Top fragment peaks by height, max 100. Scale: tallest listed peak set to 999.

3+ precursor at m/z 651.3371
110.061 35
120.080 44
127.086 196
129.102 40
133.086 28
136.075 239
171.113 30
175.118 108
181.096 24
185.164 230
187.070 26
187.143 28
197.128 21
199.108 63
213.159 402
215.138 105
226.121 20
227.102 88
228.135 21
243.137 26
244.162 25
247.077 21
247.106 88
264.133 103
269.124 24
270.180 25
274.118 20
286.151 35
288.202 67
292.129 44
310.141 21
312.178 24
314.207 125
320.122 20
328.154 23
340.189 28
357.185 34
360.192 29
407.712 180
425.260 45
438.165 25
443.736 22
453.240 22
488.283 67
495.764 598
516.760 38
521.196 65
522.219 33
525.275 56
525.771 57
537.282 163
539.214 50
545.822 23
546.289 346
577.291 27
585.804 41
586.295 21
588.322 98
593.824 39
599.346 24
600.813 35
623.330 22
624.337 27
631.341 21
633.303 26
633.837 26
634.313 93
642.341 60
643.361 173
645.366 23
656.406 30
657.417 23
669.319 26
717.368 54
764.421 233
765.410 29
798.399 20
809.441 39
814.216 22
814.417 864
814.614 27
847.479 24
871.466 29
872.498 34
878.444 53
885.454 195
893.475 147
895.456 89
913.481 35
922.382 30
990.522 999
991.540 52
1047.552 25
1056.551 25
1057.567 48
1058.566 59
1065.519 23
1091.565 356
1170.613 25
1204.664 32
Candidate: QYYTLLNK[Carbamyl]APEYLHR
Certainty: very likely, 90%
Calculated mass: 1950.9952 Da
Mass error: -2.9 ppm
Matched intensity: 29%
Protein: Ras GTPase-activating protein-binding protein 2 (G3BP2, Q9UN86)
Location: 18-32
Taxon: Homo sapiens
Residues whose order the peaks leave open: Q1-Y2, Y3-L5
Identified fragments: 136.08 imm Y, 175.12 y1, 264.13 a2, 274.12 b2-H2O, 286.15 y4-NH3^2, 292.13 b2, 312.18 y2, 357.19 int. NK[Carbamyl]A, 407.71 y6^2, 425.26 y3, 438.17 b3-NH3, 525.28 b8-H2O^2, 525.77 b8-NH3^2, 539.21 b4-NH3, 577.29 y9-NH3^2, 585.80 y9^2, 588.32 y4, 633.84 y10-NH3^2, 642.34 y10^2, 669.32 b5, 717.37 y5, 814.42 y6, 878.44 b7-H2O, 885.45 y7, 1056.55 y8, 1170.61 y9

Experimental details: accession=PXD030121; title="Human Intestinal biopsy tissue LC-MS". Source organism: Homo sapiens. Conditions of this sample: material: colon biopsy tissue; clinical group: severe ulcerative colitis; treatment: none (no infliximab history). The protein sample was treated with trypsin for digestion. How were the spectra acquired? On Orbitrap Exploris 480, using HCD.